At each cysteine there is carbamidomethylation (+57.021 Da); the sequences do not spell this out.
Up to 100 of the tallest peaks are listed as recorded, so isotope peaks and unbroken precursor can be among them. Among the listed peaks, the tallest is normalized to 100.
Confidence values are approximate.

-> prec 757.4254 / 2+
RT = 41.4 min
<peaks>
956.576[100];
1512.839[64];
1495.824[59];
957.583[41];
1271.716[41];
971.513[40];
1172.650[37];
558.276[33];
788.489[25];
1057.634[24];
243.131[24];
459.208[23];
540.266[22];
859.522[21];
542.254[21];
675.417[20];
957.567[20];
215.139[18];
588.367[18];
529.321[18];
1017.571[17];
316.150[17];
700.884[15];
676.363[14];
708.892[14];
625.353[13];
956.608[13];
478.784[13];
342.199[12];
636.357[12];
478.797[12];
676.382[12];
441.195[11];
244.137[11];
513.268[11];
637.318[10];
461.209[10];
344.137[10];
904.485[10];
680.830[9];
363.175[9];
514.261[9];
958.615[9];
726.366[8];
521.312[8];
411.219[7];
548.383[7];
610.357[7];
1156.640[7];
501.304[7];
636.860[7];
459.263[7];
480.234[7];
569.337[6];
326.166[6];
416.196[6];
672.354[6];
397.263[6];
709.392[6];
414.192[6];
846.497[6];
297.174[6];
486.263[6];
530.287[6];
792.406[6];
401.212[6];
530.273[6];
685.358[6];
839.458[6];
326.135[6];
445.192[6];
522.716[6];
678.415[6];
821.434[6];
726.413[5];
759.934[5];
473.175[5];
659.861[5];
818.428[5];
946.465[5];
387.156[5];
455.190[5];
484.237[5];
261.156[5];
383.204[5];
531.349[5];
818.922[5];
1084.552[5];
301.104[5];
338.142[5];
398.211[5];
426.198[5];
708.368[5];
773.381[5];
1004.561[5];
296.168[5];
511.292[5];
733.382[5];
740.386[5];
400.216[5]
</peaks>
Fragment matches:
  531.349 y5
  588.367 y6 +G
  675.417 y7 +S
  788.489 y8 +L
  859.522 y9 +A
  956.576 y10 +P
  478.797 y10 2+
  1057.634 y11 +T
  529.321 y11 2+
  1172.650 y12 +D
  1271.716 y13 +V
  636.357 y13 2+
  700.884 y14 2+ +E
  243.131 b2 +IE
  342.199 b3 +V
  558.276 b5 +DT
  726.366 b7 +PA
  839.458 b8 +L
  540.266 b5-H2O
  637.318 b6-H2O
  708.368 b7-H2O
  821.434 b8-H2O
  215.139 a2
  316.150 internal VDT
  445.192 internal EVDT
  513.268 internal PALSGS
  636.860 y13 2+ iso1
  957.583 y10 iso1
Leading candidate: IEVDTPALSGSIALK
How sure: 99%
Other candidates: -
Calculated monoisotopic mass: 1512.8399 Da; Matched intensity: 45%; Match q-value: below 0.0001; Source protein: Membrane protein insertase YidC (yidC, B8H1E8); Residues: 79-93; Organism: Caulobacter vibrioides; Measured neutral mass: 1512.836 Da; Residues whose order the peaks leave open: S11-K15

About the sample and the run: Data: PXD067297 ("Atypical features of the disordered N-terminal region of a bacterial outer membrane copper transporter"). Source organism: Caulobacter vibrioides NA1000. Conditions of this sample: strain: NA1000; medium: PYE. Digestion protease: trypsin. Instrument | timsTOF Pro.